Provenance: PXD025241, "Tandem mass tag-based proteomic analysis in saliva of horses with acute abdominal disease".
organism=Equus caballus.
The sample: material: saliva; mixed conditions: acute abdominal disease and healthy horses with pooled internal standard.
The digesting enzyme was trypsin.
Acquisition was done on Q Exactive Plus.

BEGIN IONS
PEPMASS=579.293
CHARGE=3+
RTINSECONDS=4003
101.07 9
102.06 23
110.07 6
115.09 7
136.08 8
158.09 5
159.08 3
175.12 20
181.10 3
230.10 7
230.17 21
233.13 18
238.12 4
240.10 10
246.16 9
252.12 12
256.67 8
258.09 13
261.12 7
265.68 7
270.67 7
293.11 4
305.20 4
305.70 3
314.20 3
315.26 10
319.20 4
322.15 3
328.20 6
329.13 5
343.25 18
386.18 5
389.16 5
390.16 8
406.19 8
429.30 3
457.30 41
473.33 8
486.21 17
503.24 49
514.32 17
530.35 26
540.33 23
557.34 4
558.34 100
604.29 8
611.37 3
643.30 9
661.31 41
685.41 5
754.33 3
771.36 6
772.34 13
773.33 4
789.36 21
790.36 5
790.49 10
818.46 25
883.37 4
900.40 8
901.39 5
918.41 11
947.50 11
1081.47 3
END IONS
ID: [TMT6plex]-INTPYEQGTPC[Carbamidomethyl]AR
Reliability: 0.99
Modified residues: a TMT 6/10/11-plex tag on the N-terminus and carbamidomethylation on C11; Elemental formula: C71[13C]4H119N20[15N]O24S; Intensity explained: 83%; Measured neutral mass: 1734.857 Da; Stretches of unproven order: none
Interpreted peaks:
immonium Q: 101.07
immonium E: 102.06
immonium Y: 136.08
y1-NH3: 158.09
int(GT): 159.08
y1: 175.12
int(PC[Carbamidomethyl]-CO): 230.10
intact tag: 230.17
int(PY-CO): 233.13
y2: 246.16
y4^2: 252.12
int(PC[Carbamidomethyl]): 258.09
int(PY): 261.12
int(YE): 293.11
a1: 315.26
y6-H2O^2: 322.15
int(PC[Carbamidomethyl]A): 329.13
b1: 343.25
y7-H2O^2: 386.18
y3-NH3: 389.16
int(PYE): 390.16
y3: 406.19
a2: 429.30
b2: 457.30
y4-NH3: 486.21
y4: 503.24
a3: 530.35
b3-H2O: 540.33
b3: 558.34
y5: 604.29
y6-H2O: 643.30
y6: 661.31
y7-H2O: 771.36
y7-NH3: 772.34
y7: 789.36
b5: 818.46
y8-H2O: 900.40
y8-NH3: 901.39
y8: 918.41
b6: 947.50
y9: 1081.47